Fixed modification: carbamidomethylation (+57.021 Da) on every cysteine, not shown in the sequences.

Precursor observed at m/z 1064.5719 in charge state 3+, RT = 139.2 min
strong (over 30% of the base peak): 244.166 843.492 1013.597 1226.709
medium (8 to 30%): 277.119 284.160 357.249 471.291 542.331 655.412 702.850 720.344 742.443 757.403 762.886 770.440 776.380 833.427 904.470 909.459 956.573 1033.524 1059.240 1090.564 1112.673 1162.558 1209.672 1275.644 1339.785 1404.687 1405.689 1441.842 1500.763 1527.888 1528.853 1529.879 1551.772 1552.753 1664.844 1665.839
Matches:
1) IKGLTDEFEELEFLSTINVGLTSIANLPK 99%
Mods: none | Monoisotopic mass: 3190.7013 Da | Precursor error: -2.3 ppm | Bonds covered: 20 of 28 | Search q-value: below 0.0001
Peak labels:
  244.166 y2
  277.119 internal EF
  357.249 y3
  471.291 y4
  542.331 y5
  655.412 y6
  702.850 b12++
  742.443 y7
  757.403 b7
  776.380 b13++
  843.492 y8
  904.470 b8
  956.573 y9
  1013.597 y10
  1033.524 b9
  1112.673 y11
  1162.558 b10
  1209.672 y12-NH3
  1226.709 y12
  1275.644 b11
  1339.785 y13
  1404.687 b12
  1405.689 b12 13C
  1527.888 y15
  1551.772 b13
  1664.844 b14
  1665.839 b14 13C

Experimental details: Source species: Cricetulus griseus. Sample conditions: strain: CHO-K1 (monoclonal antibody producing); material: cells; medium: SFM-II; treatment: 37 °C (no shift). Proteolysis: trypsin. Spectra were acquired by HCD fragmentation; the instrument was Orbitrap Eclipse.